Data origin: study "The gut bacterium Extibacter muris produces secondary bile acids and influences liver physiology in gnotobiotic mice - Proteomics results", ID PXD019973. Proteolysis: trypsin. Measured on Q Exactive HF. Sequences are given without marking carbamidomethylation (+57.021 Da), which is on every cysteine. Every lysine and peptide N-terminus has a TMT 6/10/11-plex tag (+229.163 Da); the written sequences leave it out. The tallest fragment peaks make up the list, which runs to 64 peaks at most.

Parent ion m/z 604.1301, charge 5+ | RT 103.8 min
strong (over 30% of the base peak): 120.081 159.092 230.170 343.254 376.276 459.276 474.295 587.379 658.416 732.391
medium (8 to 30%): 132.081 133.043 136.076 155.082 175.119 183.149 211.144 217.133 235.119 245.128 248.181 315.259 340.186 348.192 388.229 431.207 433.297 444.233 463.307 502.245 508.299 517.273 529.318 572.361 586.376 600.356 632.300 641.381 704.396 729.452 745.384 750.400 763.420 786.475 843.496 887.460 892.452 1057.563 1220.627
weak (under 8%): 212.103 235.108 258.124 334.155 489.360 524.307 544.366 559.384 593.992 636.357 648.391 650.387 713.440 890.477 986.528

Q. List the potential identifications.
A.
- LMLAAGGPLEPFWALYAVHNQPHVR | 99%

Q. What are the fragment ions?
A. 120.08 imm F, 136.08 imm Y, 155.08 internal GP, 159.09 imm W, 175.12 y(1), 183.15 internal PL-CO, 211.14 internal PL, 212.10 internal GGP, 217.13 internal PF-CO, 230.17 tag ion, 235.11 internal YA, 235.12 internal PH, 245.13 internal PF, 258.12 internal WA, 315.26 a(1), 334.16 internal FW, 340.19 internal PLE, 343.25 b(1), 348.19 internal ALY, 431.21 internal PFW, 444.23 y(7) 2+, 474.30 b(2), 502.25 internal PFWA, 508.30 y(4), 559.38 a(3), 587.38 b(3), 636.36 y(5), 658.42 b(4), 729.45 b(5), 750.40 y(6), 786.48 b(6), 843.50 b(7), 887.46 y(7), 986.53 y(8), 1057.56 y(9), 1220.63 y(10)
Probably mixed in: TGALCWFLDEAAAR/3 at m/z 603.98, with 388.23 y(4), 459.28 b(3), 517.27 y(5), 572.36 b(4), 632.30 y(6), 732.39 b(5), 745.38 y(7), 892.45 y(8)